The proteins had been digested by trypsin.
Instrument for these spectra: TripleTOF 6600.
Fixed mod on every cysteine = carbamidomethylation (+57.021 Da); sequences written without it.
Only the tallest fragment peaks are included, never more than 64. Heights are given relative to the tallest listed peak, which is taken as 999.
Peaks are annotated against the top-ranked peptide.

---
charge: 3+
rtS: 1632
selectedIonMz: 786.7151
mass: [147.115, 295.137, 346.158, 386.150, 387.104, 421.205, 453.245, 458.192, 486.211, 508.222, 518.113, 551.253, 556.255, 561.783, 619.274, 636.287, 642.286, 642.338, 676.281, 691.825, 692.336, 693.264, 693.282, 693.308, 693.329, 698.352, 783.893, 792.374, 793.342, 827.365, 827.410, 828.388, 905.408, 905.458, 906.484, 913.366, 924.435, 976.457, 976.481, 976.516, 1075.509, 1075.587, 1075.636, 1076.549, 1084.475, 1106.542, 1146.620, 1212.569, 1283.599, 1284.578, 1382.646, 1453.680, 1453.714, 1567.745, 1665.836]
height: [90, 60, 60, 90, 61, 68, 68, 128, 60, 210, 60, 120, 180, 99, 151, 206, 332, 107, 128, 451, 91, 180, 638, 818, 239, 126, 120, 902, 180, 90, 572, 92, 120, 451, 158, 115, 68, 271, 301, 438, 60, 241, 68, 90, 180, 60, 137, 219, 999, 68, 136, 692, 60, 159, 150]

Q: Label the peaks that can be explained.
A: y1 = 147.115, y3-18 = 346.158, int PCQ = 386.150, y4 = 421.205, y9^2+ = 453.245, b4 = 486.211, y5 = 508.222, int PCQAV = 556.255, y6-17 = 619.274, y6 = 636.287, b11^2+ = 642.286, y7-17 = 676.281, b12^2+ = 691.825, b12^2+ iso1 = 692.336, y7 = 693.308, b6 = 698.352, b14^2+ = 783.893, y8 = 792.374, b7 = 827.410, y9 = 905.458, b8-18 = 906.484, b8 = 924.435, y10 = 976.481, y11 = 1075.587, b9 = 1084.475, b21^2+ = 1106.542, y12 = 1146.620, b10 = 1212.569, b11 = 1283.599, b12 = 1382.646, b13 = 1453.680, b15 = 1665.836

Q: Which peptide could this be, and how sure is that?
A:
1. NFSHIVEPCQAVALVGQSGCGK, firm

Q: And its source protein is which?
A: ABC transporter, ATP-binding protein (T265_13344, A0A075A1W2), residues 979 to 1000.